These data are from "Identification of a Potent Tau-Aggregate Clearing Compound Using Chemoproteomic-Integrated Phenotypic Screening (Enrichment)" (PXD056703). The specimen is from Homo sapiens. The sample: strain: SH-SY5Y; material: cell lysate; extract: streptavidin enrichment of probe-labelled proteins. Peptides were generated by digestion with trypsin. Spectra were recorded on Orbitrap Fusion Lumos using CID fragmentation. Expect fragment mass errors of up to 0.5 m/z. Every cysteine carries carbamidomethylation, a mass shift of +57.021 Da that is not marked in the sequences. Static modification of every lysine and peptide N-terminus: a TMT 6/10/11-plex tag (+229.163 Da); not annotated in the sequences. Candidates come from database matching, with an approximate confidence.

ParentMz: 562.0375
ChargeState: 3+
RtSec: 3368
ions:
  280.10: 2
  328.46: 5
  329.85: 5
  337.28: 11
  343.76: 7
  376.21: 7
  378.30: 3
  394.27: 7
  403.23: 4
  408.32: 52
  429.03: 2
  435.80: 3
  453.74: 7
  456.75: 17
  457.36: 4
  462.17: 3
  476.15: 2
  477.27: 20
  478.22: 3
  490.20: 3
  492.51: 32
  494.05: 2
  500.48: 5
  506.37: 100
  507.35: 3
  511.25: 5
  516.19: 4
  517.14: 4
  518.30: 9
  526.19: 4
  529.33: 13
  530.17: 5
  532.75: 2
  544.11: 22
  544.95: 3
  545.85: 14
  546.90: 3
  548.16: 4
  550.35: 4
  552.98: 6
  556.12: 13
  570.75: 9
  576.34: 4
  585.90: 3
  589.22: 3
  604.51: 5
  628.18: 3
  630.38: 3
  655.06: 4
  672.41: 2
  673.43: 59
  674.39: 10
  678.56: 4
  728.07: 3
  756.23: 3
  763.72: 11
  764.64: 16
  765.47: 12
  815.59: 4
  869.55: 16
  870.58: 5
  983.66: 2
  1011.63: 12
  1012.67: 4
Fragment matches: y1 +K = 376.21, y2 +T = 477.27, y3 +V = 576.34, y4 +P = 673.43, y4++ = 337.28, y6 +PV = 869.55, b3 +KVE = 815.59, b3++ = 408.32, b4++ +P = 456.75, b5 +V = 1011.63, b5++ = 506.37, b7++ +PV = 604.51, b8++ +T = 655.06, b6-H2O++ = 545.85, prec-H2O+++ = 556.12, y2 isotope = 478.22, y4 isotope = 674.39, y6 isotope = 870.58, b5 isotope = 1012.67
Suggested sequence: KVEPVPVTK
Confidence: 0.99
Not ruled out: n/a
Modifications: only the fixed ones | Elemental formula: C70[13C]12H141N14[15N]3O19 | Calculated monoisotopic mass: 1683.0903 Da | Matched intensity: 58% | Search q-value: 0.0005 | Precursor neutral mass: 1683.091 Da | Order not fixed by the main ion series: K1-E3